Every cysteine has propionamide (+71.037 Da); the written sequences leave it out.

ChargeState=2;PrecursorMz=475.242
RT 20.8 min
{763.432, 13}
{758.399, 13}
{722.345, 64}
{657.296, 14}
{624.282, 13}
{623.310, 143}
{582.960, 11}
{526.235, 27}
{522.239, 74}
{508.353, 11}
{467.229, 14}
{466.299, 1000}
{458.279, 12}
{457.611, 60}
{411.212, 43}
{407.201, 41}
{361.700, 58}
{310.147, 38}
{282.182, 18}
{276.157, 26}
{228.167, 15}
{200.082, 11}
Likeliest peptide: QVVTDMTR - 99%
Monoisotopic mass: 948.4699 Da | Matched intensity: 17% | Bond coverage: 5 of 7 | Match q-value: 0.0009 | Neutral mass: 948.469 Da
Matched peaks: 276.16 is y2 +TR, 407.20 is y3 +M, 522.24 is y4 +D, 722.35 is y6 +VT, 411.21 is y7++ +V, 526.24 is b5-NH3, 657.30 is b6-NH3

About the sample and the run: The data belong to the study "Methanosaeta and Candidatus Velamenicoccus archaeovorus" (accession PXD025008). The sample: run type: fraction series; organism: Methanosaeta and Candidatus Velamenicoccus archaeovorus (enrichment culture); material: cells; medium: methanogenic medium with limonene as carbon source; fraction: gel slice 10. The proteins underwent trypsin digestion. Precursors were fragmented using CID; instrument: LTQ Orbitrap Velos.